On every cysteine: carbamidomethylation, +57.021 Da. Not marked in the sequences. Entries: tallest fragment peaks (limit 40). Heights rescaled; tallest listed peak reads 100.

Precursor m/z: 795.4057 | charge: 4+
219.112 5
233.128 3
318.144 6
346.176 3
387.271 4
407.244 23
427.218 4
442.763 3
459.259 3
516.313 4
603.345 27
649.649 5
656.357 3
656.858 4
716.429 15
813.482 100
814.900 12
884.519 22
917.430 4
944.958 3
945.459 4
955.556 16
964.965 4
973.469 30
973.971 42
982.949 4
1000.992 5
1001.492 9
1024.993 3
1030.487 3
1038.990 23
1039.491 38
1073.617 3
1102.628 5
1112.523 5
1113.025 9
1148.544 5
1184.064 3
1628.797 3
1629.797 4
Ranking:
1. LPFTYKDDLRDTYPYGMFAAPLSEIVR	90%
Formula: C148H220N34O42S; Monoisotopic mass: 3177.5845 Da; Backbone bonds with an ion: 12 of 26; Source protein: Phenylacetate-coenzyme A ligase (Cthe_0615, A3DD21); Residues: 61-87; Organism: Acetivibrio thermocellus; Observed mass: 3177.594 Da; Order not shown by the fragments: L1-T4, Y5-Y13, P14-Y15, I25-R27
Labelled peaks:
- FA internal, 219.112
- PYG internal, 318.144
- PFT internal, 346.176
- y3, 387.271
- y7^2+, 407.244
- PLSE internal, 427.218
- y8^2+, 442.763
- b4, 459.259
- y4, 516.313
- y5, 603.345
- y6, 716.429
- y7, 813.482
- b13^2+, 814.900
- y8, 884.519
- b15^2+, 944.958
- b15^2+ 13C, 945.459
- y9, 955.556
- b16^2+, 973.469
- b16^2+ 13C, 973.971
- b17^2+, 1038.990
- b17^2+ 13C, 1039.491
- y10, 1102.628
- b18^2+, 1112.523
- b18^2+ 13C, 1113.025
- b13, 1628.797
- b13 13C, 1629.797

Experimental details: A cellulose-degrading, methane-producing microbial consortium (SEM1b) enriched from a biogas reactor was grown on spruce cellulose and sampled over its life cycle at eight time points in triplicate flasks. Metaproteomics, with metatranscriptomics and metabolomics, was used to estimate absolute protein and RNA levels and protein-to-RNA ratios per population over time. Sample conditions: organism: SEM1b microbial consortium (Ruminiclostridium thermocellum, Coprothermobacter proteolyticus, Methanothermobacter thermautotrophicus and others); material: cells from culture; medium: spruce cellulose medium; time: 13 h. The digestion used trypsin. Instrument = Q Exactive; fragmentation = HCD.